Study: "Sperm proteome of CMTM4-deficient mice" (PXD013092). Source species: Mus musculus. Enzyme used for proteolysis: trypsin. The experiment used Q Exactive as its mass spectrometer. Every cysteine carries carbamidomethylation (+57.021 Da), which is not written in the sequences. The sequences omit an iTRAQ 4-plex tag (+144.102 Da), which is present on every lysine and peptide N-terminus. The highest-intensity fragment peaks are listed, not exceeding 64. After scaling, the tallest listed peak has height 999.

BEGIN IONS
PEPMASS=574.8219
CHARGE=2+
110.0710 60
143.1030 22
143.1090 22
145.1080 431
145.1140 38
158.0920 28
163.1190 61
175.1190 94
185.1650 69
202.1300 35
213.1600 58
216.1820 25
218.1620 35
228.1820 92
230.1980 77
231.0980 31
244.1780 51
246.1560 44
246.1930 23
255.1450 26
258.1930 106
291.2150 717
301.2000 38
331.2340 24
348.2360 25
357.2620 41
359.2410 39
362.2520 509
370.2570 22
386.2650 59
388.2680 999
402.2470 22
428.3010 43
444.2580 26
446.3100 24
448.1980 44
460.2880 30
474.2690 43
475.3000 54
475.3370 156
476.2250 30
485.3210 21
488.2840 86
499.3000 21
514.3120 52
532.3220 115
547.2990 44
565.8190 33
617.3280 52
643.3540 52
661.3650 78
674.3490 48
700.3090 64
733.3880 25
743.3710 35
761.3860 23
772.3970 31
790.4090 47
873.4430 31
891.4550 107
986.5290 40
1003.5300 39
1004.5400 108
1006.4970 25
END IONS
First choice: LTEEGSPK
Confidence: secure
Formula: C44[13C]6H85N11[15N]2O17
Theoretical neutral mass: 1147.6328 Da
Protein: Protein sel-1 homolog 1 (Sel1l, Q9Z2G6)
Residues: 245-252
Protein's organism: Mus musculus
Observed mass: 1147.629 Da
Assigned peaks: 291.2150 = y1 | 388.2680 = y2 | 475.3000 = y3 | 532.3220 = y4 | 661.3650 = y5 | 790.4090 = y6 | 891.4550 = y7 | 258.1930 = b1 | 359.2410 = b2 | 488.2840 = b3 | 617.3280 = b4 | 674.3490 = b5 | 761.3860 = b6 | 370.2570 = y2-H2O | 514.3120 = y4-H2O | 643.3540 = y5-H2O | 772.3970 = y6-H2O | 873.4430 = y7-H2O | 743.3710 = b6-H2O | 230.1980 = a1 | 460.2880 = a3 | 733.3880 = a6 | 565.8190 = precursor-H2O(2+) | 231.0980 = int TE | 145.1080 = whole tag